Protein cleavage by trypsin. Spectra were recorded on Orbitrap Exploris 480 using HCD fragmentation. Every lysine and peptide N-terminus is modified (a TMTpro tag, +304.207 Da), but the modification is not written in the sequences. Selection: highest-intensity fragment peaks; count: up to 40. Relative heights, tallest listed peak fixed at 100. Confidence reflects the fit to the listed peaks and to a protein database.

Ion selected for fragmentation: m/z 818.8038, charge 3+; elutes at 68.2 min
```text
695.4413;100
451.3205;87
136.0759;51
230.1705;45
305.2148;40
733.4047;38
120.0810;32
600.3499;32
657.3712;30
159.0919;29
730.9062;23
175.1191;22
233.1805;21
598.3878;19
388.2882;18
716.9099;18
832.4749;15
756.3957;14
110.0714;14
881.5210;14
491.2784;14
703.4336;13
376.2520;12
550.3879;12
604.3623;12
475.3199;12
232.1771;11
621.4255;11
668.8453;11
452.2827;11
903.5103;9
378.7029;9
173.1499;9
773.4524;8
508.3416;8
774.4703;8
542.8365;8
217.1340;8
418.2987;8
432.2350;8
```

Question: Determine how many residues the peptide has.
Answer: Number of residues: 12.

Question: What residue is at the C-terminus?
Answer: K, lysine.

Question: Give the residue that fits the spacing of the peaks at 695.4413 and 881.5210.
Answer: Gap: 186.0797 | Match: tryptophan (W) | Residue mass: 186.0793

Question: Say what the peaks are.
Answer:
120.0810  Imm-F
159.0919  Imm-W
305.2148  cleaved tag
451.3205  y1
452.2827  b1
542.8365  b4^2
598.3878  y2
600.3499  b5^2
657.3712  b6^2
695.4413  y3
730.9062  b7^2
881.5210  y4

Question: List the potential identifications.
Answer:
1) FKEAN(deam)NFLWPFK, fairly confident, 95%
2) FKEANN(deam)FLWPFK, doubtful, 5%
Localization is not certain.

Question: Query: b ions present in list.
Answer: b1, b4, b5, b6 and b7.

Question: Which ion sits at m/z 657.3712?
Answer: m/z 657.3712 is identified as b6^2, representing the first 6 residues (FKEANN), charge 2+.